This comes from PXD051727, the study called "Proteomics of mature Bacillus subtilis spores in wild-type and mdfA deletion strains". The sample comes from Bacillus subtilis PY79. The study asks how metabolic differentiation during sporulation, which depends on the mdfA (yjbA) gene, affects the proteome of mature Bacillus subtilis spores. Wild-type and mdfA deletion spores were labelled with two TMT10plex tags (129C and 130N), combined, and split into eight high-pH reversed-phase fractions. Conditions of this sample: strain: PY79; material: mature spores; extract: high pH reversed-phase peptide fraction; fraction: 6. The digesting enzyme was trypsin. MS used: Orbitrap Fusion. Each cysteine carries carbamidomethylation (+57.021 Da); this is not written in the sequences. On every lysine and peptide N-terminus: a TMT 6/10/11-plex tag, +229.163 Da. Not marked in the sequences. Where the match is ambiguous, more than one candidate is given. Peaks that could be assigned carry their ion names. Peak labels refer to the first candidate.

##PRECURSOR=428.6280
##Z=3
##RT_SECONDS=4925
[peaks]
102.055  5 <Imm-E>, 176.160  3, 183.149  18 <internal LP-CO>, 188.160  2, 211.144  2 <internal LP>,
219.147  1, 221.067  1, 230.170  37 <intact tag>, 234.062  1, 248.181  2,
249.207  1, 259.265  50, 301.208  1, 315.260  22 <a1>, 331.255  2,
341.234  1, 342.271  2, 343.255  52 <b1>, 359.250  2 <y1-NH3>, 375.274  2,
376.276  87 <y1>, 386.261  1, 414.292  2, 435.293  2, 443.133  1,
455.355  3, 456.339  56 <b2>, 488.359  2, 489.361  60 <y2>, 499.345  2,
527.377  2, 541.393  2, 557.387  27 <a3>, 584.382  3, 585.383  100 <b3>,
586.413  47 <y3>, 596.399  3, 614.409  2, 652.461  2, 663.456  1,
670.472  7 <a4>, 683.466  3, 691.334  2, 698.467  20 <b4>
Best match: IIELPIK
Estimated confidence: firm
Backbone bonds with an ion: 6 of 6; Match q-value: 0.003; Source protein: DNA-directed RNA polymerase subunit beta' (rpoC, P37871); Residues whose order the peaks leave open: none